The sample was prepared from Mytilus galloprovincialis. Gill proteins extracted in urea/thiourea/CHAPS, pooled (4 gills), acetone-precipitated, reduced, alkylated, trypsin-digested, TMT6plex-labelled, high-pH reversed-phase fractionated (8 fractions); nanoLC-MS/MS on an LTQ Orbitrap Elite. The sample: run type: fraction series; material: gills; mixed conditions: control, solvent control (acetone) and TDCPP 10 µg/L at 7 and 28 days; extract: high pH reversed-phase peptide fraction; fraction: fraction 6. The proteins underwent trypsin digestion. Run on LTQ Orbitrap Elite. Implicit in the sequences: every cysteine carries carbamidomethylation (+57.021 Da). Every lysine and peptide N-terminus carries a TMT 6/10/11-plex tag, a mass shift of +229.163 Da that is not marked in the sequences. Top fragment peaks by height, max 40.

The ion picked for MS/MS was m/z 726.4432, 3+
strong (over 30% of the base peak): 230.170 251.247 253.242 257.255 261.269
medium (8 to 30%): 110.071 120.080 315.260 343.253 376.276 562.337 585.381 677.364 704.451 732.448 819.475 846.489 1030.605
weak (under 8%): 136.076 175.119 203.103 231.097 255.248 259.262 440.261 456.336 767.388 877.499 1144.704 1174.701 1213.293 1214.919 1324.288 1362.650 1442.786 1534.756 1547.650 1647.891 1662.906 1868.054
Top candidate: LLEFNLALKDADK
Assignment confidence: confident, 99%
Could also be: nothing close
Elemental formula: C92[13C]12H172N19[15N]3O27 | Theoretical neutral mass: 2176.3076 Da | Cleavages seen: 9 of 12 | From protein: Stress-induced-phosphoprotein 1 (MGAL_10B006565, A0A8B6HJH3) | Precursor neutral mass: 2176.308 Da | Order not shown by the fragments: L6-A7, L8-K9, A11-D12
Peak assignments:
120.080: imm F
230.170: tag ion
315.260: a_1+
343.253: b_1+
376.276: y_1+
456.336: b_2+
562.337: y_3+
585.381: b_3+
677.364: y_4+
704.451: a_4+
732.448: b_4+
846.489: b_5+
1030.605: b_7+